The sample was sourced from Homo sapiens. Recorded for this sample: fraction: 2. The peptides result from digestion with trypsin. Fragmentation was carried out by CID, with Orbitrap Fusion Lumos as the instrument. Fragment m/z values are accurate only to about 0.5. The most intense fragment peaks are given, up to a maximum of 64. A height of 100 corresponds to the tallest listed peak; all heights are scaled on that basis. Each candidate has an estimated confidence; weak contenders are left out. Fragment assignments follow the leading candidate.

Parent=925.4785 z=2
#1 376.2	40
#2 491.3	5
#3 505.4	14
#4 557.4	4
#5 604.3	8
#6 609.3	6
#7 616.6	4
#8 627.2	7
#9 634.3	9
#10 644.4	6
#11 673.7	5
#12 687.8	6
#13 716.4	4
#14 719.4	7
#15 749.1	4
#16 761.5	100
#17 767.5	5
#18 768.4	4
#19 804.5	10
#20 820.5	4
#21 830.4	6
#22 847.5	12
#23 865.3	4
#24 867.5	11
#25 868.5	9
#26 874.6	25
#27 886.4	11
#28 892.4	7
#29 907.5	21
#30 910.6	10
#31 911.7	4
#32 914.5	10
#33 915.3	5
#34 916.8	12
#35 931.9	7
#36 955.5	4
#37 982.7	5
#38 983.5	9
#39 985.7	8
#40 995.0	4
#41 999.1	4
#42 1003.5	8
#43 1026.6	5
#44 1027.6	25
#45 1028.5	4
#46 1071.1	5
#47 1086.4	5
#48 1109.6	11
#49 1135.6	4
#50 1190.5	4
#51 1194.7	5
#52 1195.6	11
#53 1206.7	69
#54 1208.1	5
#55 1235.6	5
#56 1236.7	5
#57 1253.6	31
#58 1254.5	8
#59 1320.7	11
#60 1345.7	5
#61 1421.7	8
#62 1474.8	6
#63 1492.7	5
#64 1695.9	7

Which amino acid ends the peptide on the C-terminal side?
K = lysine.

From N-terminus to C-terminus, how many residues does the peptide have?
Number of residues: 14.

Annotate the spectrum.
ion	m/z
y(1) +K[TMT6plex]	376.2
y(2) +E	505.4
y(3) +V	604.3
y(4) +D	719.4
y(5) +Q	847.5
y(7) +FD	1109.6
y(8) +P	1206.7
y(9) +N	1320.7
y(10) +T	1421.7
y(11) +A	1492.7
y(12)++ +F	820.5
b(6)	644.4
b(9) +PFD	1003.5
b(12) +QDV	1345.7
y(5)-NH3	830.4
b(6)-NH3	627.2
prec-H2O++	916.8

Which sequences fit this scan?
PLFATNPFDQDVEK[TMT6plex]
Confidence in the match: 0.99
Also possible: none

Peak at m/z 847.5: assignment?
The annotation at m/z 847.5 is y(5), which stands for the last 5 residues (QDVEK), charge 1+.

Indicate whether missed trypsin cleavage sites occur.
It has none.

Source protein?
Signal transducing adapter molecule 1 (STAM, Q92783), residues 2 to 15.